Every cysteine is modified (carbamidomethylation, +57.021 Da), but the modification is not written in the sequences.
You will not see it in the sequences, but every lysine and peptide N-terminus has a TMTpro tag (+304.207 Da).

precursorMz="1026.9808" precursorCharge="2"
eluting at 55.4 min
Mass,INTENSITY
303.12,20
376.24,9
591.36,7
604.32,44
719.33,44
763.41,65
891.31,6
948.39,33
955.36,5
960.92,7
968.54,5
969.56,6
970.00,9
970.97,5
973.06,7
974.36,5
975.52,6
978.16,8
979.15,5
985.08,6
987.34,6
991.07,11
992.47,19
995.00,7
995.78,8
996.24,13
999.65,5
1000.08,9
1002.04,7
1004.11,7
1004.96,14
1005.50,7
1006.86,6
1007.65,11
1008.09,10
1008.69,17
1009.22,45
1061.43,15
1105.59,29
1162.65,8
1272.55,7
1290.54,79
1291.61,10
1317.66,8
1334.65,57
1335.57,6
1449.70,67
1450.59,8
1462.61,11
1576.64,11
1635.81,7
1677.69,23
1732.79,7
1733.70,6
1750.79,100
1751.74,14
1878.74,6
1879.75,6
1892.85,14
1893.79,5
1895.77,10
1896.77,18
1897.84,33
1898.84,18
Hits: {"ATNGDTQLGGDDWDQR": 0.99}
Mods: only the fixed ones
Explained intensity: 68%
Backbone bonds with an ion: 12 of 15
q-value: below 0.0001
Source protein: Chaperone protein DnaK (dnaK, A0A291QK95)
Protein positions: 196-211
Protein's organism: Streptomyces formicae
Neutral mass: 2051.947 Da
Marked peaks:
303.12,y2
376.24,b1
591.36,b3
604.32,y4
719.33,y5
763.41,b5
891.31,y7
948.39,y8
974.36,b7-H2O
975.52,b7-NH3
992.47,b7
1061.43,y9
1105.59,b8
1162.65,b9
1272.55,y11-H2O
1290.54,y11
1291.61,y11 isotope
1317.66,b11-NH3
1334.65,b11
1335.57,b11 isotope
1449.70,b12
1450.59,b12 isotope
1462.61,y13
1576.64,y14
1635.81,b13
1677.69,y15
1732.79,b14-H2O
1750.79,b14
1751.74,b14 isotope
1878.74,b15
1879.75,b15 isotope

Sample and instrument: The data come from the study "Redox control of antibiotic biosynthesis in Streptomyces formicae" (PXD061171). Sample species: Streptomyces formicae. Sample details: material: whole-cell biomass; medium: SFM agar; time: 5 days growth. Proteins were proteolysed with trypsin. Fragmentation was carried out by CID, with Orbitrap Eclipse as the instrument. Low-resolution MS/MS; allow 0.5 m/z on fragment masses.